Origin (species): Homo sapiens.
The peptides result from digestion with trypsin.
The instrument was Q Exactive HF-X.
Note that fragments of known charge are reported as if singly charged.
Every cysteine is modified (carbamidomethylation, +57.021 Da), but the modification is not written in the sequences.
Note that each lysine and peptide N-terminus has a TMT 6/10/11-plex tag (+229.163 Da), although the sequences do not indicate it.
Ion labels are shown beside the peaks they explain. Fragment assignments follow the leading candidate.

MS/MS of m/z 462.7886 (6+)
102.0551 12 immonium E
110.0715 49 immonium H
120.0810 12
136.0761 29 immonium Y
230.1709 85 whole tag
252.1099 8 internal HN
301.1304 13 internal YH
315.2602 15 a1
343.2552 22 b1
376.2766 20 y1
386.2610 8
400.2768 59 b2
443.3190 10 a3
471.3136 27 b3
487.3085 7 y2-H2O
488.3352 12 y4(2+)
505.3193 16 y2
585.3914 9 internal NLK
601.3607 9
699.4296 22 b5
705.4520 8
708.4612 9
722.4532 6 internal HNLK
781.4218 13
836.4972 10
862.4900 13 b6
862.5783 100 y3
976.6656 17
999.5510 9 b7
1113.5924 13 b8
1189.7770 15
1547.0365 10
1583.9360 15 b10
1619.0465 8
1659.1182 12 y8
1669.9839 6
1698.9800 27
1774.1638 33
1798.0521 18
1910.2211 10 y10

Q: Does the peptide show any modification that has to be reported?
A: No, none.

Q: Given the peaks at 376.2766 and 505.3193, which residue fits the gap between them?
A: The interval measures 129.0427 and matches glutamate (E), residue mass 129.0426.

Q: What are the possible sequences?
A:
- IGAEVYHNLKNVIKEK 99%

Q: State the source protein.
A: Alpha-enolase (ENO1, P06733), residues 184 to 199.

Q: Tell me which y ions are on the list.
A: y1, y2, y3, y4, y8 and y10.

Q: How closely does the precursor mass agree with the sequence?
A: The calculated m/z is 462.7886, so the error is 0.0 ppm.